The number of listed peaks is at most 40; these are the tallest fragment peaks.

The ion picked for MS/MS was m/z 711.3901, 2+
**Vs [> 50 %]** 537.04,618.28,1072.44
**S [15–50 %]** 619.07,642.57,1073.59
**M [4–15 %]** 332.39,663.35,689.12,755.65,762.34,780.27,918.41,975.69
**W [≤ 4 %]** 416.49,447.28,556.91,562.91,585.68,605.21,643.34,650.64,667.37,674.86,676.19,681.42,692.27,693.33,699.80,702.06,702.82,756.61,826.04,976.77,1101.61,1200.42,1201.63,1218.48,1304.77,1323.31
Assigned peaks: 416.49 = y4; 642.57 = y6; 755.65 = y7; 918.41 = y8; 975.69 = y9; 1072.44 = y10; 537.04 = y10²⁺; 618.28 = y11²⁺; 447.28 = b4; 667.37 = b6; 780.27 = b7; 1304.77 = y12-H2O; 332.39 = b3-H2O; 762.34 = b7-H2O; 1101.61 = b10-H2O; 756.61 = y7 13C; 976.77 = y9 13C; 1073.59 = y10 13C
Proposed sequence: VSYPGYLPEIVGK
Confidence: high, 99%
Alternative assignments: none
PTMs: none
Chemical formula: C68H104N14O19
Mass error: +3.8 ppm
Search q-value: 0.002
From protein: GMC oxidoreductase (M408DRAFT_23834, A0A0C3B8J7)
Position in protein: 206-218
Organism: Serendipita vermifera
Precursor neutral mass: 1420.766 Da
Order taken from the database: V1-S2, P8-E9, I10-K13

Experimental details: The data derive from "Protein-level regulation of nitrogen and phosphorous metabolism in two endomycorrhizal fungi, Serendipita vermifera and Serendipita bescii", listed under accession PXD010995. The sample was sourced from Serendipita vermifera MAFF 305830. The sample: method: 2D LC-MS/MS, LTQ Orbitrap. Cleaved with trypsin. Low-resolution MS/MS; allow 0.5 m/z on fragment masses.